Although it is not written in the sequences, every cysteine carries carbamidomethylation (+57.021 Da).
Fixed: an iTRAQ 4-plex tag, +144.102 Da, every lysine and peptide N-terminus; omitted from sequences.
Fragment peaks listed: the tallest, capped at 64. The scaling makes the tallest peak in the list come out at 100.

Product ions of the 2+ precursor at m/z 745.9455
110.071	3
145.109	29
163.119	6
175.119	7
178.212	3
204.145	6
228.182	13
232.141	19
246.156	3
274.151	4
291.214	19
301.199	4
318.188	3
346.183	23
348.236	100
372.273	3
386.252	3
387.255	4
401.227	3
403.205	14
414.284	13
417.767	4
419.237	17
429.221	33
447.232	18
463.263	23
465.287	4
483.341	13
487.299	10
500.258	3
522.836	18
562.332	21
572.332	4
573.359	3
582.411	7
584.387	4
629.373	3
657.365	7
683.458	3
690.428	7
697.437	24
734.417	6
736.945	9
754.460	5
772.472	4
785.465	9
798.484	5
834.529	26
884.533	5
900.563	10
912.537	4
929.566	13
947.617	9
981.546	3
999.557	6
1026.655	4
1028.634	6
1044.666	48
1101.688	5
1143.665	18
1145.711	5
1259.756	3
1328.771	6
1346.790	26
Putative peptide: SNTPIKVDGK - confident
Calculated mass: 1489.8830 Da
Matched intensity: 76%
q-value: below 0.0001
Precursor neutral mass: 1489.876 Da
Peak assignments: [(291.214, "y1"), (348.236, "y2"), (463.263, "y3"), (562.332, "y4"), (834.529, "y5"), (417.767, "y5++"), (947.617, "y6"), (1044.666, "y7"), (522.836, "y7++"), (1145.711, "y8"), (573.359, "y8++"), (1259.756, "y9"), (232.141, "b1"), (346.183, "b2"), (447.232, "b3"), (657.365, "b5"), (929.566, "b6"), (465.287, "b6++"), (1028.634, "b7"), (1143.665, "b8"), (572.332, "b8++"), (1026.655, "y7-H2O"), (429.221, "b3-H2O"), (912.537, "b6-NH3"), (204.145, "a1"), (318.188, "a2"), (419.237, "a3"), (629.373, "a5"), (736.945, "precursor-H2O++"), (372.273, "int(KV)"), (483.341, "int(PIK)"), (487.299, "int(KVD)"), (582.411, "int(PIKV)"), (584.387, "int(TPIK)"), (697.437, "int(PIKVD)"), (754.460, "int(PIKVDG)"), (145.109, "whole tag")]

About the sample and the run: Sample source (organism): Mus musculus. Conditions of this sample: material: sperm; itraq mix: Cmtm4 knockout and wild type. Enzymatic digestion was performed using trypsin. Run on Q Exactive.